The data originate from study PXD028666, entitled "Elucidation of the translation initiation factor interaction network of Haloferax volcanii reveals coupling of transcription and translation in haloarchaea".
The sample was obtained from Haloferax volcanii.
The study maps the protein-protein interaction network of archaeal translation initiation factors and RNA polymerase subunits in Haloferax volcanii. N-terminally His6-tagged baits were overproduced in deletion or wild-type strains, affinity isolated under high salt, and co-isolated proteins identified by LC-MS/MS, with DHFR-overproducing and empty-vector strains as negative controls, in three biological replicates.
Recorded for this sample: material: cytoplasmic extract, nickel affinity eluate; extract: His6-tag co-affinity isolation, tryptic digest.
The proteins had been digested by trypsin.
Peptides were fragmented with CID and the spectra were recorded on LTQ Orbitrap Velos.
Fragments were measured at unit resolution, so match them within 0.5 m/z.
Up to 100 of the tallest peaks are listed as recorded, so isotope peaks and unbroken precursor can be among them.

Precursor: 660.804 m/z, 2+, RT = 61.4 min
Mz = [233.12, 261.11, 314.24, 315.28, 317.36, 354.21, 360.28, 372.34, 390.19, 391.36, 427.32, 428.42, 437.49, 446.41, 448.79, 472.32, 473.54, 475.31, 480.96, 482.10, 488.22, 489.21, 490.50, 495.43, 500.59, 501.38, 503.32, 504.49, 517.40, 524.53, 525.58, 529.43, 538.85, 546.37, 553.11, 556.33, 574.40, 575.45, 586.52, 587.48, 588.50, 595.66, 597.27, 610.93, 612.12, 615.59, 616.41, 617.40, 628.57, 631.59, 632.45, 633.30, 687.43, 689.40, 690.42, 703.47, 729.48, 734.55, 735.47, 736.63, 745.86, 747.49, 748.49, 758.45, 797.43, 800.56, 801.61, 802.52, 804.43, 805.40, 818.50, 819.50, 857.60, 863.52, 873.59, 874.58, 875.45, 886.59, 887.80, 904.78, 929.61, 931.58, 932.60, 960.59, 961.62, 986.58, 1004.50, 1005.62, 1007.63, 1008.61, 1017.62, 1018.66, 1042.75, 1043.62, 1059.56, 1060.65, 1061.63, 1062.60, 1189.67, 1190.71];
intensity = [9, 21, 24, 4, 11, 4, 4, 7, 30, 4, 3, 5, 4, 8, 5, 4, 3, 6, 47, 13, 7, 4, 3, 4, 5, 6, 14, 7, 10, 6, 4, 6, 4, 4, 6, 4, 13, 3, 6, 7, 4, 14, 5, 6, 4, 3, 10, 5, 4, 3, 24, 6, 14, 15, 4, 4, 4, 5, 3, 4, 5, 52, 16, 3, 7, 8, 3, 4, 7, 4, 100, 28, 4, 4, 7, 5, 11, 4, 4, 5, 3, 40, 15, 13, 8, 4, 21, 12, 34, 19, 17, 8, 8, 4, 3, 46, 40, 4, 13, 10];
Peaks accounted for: a2 = 233.12, b2 = 261.11, y3 = 317.36, b3 = 390.19, b3 iso1 = 391.36, y4-H2O = 428.42, y4 = 446.41, a4 = 475.31, b4 = 503.32, y5 = 517.40, a5 = 546.37, b5-H2O = 556.33, b5 = 574.40, b5 iso1 = 575.45, y11++ or b11++ = 595.66, y6 = 632.45, y6 iso1 = 633.30, b6 = 689.40, b6 iso1 = 690.42, y7-H2O = 729.48, y7 = 747.49, y7 iso1 = 748.49, y8-H2O = 800.56, y8-H2O iso1 = 801.61, b7 = 804.43, b7 iso1 = 805.40, y8 = 818.50, y8 iso1 = 819.50, b8 = 875.45, y9 = 931.58, y9 iso1 = 932.60, b9-H2O = 986.58, b9 = 1004.50, b9 iso1 = 1005.62, y10 = 1060.65, y10 iso1 = 1061.63, y11 = 1189.67, y11 iso1 = 1190.71
Candidate peptides: {"MEELADDAEGKI": "99%"}
Modifications: none
Share of listed intensity explained: 59%
Cleavages seen: 9 of 11
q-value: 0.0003
Source protein: Metal-binding protein (FQA18_15175, A0A558G7V1)
Protein's organism: Haloferax volcanii
Precursor neutral mass: 1319.593 Da
Order not shown by the fragments: G10-I12